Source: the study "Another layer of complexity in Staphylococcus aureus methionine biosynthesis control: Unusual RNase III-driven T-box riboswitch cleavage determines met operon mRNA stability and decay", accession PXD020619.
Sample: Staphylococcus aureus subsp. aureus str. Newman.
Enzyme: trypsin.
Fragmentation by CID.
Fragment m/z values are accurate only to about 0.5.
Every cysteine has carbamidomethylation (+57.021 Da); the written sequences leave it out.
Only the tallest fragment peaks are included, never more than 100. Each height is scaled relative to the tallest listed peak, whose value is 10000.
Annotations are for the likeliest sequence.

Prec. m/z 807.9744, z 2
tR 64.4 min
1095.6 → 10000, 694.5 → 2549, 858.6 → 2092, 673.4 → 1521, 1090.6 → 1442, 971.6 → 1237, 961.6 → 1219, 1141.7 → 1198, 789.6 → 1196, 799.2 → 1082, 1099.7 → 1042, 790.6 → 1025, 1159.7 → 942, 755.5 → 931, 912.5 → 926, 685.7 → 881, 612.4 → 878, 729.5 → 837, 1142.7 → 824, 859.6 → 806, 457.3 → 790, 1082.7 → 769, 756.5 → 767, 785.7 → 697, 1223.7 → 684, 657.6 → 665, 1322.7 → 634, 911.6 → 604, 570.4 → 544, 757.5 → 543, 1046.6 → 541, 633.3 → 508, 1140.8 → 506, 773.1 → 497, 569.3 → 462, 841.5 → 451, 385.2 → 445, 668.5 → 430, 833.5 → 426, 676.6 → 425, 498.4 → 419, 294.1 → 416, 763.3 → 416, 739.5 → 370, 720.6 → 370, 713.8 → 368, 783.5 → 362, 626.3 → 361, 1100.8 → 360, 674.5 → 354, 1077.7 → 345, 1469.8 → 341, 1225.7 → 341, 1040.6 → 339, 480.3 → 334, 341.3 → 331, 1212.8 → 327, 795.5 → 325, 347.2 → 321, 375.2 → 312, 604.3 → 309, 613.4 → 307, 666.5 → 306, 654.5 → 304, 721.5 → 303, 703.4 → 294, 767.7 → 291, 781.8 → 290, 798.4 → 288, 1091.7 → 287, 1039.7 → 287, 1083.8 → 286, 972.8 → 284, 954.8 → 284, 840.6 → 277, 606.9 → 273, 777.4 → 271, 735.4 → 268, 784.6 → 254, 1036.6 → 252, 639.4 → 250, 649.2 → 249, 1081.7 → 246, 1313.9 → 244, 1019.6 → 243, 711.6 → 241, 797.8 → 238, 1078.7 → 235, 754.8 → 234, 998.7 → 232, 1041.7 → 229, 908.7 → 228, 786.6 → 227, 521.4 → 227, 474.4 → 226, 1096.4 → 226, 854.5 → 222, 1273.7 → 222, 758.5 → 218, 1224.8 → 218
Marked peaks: 673.4 is y6, 858.6 is y8 +GK, 971.6 is y9 +I, 1099.7 is y10 +Q, 1212.8 is y11 +I, 1313.9 is y12 +T, 1039.7 is b10, 1140.8 is b11 +T, 457.3 is y4-H2O, 783.5 is y7-H2O, 840.6 is y8-H2O, 841.5 is y8-NH3, 1081.7 is y10-H2O, 1082.7 is y10-NH3, 755.5 is y14-H2O²⁺, 385.2 is b4-H2O, 498.4 is b5-H2O, 739.5 is b7-H2O, 375.2 is a4, 729.5 is a7, 799.2 is prec-H2O²⁺, 674.5 is y6 isotope, 859.6 is y8 isotope, 972.8 is y9 isotope, 1083.8 is y10-NH3 isotope, 1100.8 is y10 isotope
Assignment: STITIQIGKPTINTK, probability 0.70 or STITIQLGKPTINTK, probability 0.25
Precursor neutral mass: 1613.934 Da